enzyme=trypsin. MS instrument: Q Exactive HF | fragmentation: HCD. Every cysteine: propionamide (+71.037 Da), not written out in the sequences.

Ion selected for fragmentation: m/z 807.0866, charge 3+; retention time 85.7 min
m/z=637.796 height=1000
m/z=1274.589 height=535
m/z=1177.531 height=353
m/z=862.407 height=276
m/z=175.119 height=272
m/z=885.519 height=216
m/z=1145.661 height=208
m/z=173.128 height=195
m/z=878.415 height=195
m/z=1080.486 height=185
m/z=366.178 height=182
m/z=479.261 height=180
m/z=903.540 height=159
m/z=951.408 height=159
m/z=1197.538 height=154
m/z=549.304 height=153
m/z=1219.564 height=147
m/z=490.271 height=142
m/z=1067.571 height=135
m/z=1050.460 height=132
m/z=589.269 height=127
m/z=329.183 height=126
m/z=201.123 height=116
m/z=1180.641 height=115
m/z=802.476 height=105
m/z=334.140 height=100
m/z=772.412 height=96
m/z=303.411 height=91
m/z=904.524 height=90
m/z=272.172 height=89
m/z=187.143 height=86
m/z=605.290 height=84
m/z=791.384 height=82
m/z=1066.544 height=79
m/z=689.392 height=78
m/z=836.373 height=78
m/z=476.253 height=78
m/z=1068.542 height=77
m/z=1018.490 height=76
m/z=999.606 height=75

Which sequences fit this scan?
1) VEHLPLLTIEPPSDSSVDLSDR 0.99

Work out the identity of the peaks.
ion	m/z
y(1)	175.119
y(4)	490.271
y(5)	605.290
y(7)	791.384
y(8)	878.415
y(10)	1080.486
y(11)	1177.531
y(11)^2+	589.269
y(12)	1274.589
y(12)^2+	637.796
b(3)	366.178
b(4)	479.261
b(6)	689.392
b(7)	802.476
b(8)	903.540
b(10)	1145.661
b(8)-H2O	885.519
a(2)	201.123

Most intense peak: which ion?
For m/z 637.796, the assignment is y(12)^2+: the last 12 residues (PPSDSSVDLSDR), charge 2+.

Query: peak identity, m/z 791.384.
The identity of the m/z 791.384 peak is y(7): the last 7 residues (SVDLSDR), charge 1+.

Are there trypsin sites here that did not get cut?
No.